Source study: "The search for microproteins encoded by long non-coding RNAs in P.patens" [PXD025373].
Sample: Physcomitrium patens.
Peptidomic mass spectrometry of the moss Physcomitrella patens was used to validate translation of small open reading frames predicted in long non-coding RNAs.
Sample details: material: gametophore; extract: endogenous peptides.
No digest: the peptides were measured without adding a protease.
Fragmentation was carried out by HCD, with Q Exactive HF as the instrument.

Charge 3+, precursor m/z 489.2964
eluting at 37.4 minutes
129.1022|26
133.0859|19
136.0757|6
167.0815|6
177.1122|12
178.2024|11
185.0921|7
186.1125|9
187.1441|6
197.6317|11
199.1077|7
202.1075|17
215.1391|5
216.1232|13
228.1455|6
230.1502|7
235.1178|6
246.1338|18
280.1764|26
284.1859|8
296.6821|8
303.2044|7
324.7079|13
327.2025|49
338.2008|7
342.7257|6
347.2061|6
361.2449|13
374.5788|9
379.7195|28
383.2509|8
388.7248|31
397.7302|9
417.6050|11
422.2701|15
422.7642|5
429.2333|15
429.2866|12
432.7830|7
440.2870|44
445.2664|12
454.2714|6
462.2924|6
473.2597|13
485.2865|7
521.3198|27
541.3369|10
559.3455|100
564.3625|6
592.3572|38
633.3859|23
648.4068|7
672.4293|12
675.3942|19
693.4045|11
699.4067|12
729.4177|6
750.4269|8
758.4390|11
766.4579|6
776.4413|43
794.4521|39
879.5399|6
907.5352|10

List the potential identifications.
ARPPVATTLPTKLT
Conf.: secure, 99%

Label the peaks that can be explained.
361.2449 is y3, 462.2924 is y4, 559.3455 is y5, 280.1764 is y5++, 672.4293 is y6, 228.1455 is b2, 521.3198 is b5, 592.3572 is b6, 296.6821 is b6++, 693.4045 is b7, 347.2061 is b7++, 794.4521 is b8, 397.7302 is b8++, 907.5352 is b9, 454.2714 is b9++, 215.1391 is y2-H2O, 445.2664 is y4-NH3, 541.3369 is y5-H2O, 675.3942 is b7-H2O, 338.2008 is b7-H2O++, 776.4413 is b8-H2O, 388.7248 is b8-H2O++, 564.3625 is a6, 766.4579 is a8, 879.5399 is a9, 199.1077 is int(PT), 230.1502 is int(TK), 327.2025 is int(PTK), 440.2870 is int(LPTK)

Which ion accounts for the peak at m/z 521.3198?
m/z 521.3198 is identified as b5, representing the first 5 residues (ARPPV), charge 1+.

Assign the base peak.
m/z 559.3455, ion y5, the last 5 residues (PTKLT), charge 1+.